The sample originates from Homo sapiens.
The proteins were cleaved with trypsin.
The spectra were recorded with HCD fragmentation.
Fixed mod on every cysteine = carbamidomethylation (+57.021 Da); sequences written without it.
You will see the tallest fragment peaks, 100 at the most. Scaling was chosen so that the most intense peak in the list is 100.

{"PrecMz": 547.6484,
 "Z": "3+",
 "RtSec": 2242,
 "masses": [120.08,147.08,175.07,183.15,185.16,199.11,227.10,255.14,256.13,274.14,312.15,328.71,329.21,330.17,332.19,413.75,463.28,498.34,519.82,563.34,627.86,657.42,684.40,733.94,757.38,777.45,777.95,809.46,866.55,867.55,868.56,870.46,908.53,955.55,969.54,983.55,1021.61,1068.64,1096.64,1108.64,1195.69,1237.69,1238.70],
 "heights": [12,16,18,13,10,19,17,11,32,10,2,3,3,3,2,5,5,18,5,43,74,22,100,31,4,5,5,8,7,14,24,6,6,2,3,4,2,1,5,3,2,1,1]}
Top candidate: SSVLESLVGRDLLPR
Confidence: confident
Also possible: nothing close
Mods: none
Precursor mass error: -1.4 ppm
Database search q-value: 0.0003
Source protein: Dynamin-1-like protein (DNM1L, O00429)
Organism: Homo sapiens
Residues whose order the peaks leave open: G9-D11, L12-R15
What each peak is: a2+ = 147.08, b2+ = 175.07, y2-NH3+ = 255.14, b3-H2O+ = 256.13, b3+ = 274.14, internal LES-H2O = 312.15, internal LES = 330.17, y7++ = 413.75, y8++ = 463.28, y4+ = 498.34, y9++ = 519.82, y10++ = 563.34, y11++ = 627.86, y12++ = 684.40, y13++ = 733.94, y14++ = 777.45, y14++ isotope = 777.95, y7-NH3+ = 809.46, y8-NH3+ = 908.53, y9-NH3+ = 1021.61, y10-NH3+ = 1108.64, y11-NH3+ = 1237.69, y11-NH3+ isotope = 1238.70